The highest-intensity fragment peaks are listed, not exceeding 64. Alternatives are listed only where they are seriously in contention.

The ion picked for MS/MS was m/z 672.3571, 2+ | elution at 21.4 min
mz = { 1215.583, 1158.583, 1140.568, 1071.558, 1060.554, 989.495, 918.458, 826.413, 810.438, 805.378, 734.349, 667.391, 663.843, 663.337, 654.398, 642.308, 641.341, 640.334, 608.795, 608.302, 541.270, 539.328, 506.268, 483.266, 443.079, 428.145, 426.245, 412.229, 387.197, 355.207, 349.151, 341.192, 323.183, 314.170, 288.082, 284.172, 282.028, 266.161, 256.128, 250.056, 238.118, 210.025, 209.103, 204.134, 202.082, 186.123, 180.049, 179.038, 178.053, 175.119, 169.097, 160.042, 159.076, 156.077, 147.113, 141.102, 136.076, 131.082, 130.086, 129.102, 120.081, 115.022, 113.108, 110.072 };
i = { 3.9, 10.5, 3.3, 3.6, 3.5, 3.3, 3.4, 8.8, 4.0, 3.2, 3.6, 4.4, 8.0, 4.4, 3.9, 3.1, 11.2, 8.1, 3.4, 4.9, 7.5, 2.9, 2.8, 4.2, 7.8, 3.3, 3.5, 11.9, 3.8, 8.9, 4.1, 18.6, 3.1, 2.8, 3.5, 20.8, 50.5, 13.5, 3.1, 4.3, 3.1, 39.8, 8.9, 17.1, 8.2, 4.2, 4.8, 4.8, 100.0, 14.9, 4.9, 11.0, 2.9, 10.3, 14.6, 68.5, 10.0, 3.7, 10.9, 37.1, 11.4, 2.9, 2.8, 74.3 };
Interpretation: K[+57.0215]SNFAEALAAHK (0.80); or [+57.0215]-KSNFAEALAAHK (0.10)
The doubt is over which residue is modified.
Fragment assignments (first sequence):
- 147.113: y1
- 284.172: y2
- 355.207: y3
- 426.245: y4
- 539.328: y5
- 810.438: y8
- 1071.558: y10
- 1158.583: y11
- 387.197: b3
- 734.349: b6
- 805.378: b7
- 918.458: b8
- 989.495: b9
- 1060.554: b10
- 129.102: y1-H2O
- 130.086: y1-NH3
- 266.161: y2-H2O
- 1140.568: y11-H2O
- 256.128: b2-NH3
- 663.843: precursor-NH3++
- 314.170: int(EAL)
- 349.151: int(SNF)
- 110.072: Imm-H
- 120.081: Imm-F

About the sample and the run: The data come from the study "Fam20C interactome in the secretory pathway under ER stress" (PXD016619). The sample originates from Homo sapiens. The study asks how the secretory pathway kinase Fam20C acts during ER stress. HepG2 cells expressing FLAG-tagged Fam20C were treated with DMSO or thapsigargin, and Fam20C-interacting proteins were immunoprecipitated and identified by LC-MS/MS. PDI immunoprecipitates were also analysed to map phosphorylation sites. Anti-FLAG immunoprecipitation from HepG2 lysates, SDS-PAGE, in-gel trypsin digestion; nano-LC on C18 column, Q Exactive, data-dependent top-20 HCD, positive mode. Experimental condition: strain: HepG2; material: cells; genotype: FLAG-tagged Fam20C overexpression; extract: anti-FLAG immunoprecipitation, in-gel digest. Enzyme used for proteolysis: trypsin. Fragmentation was carried out by HCD, with Q Exactive as the instrument.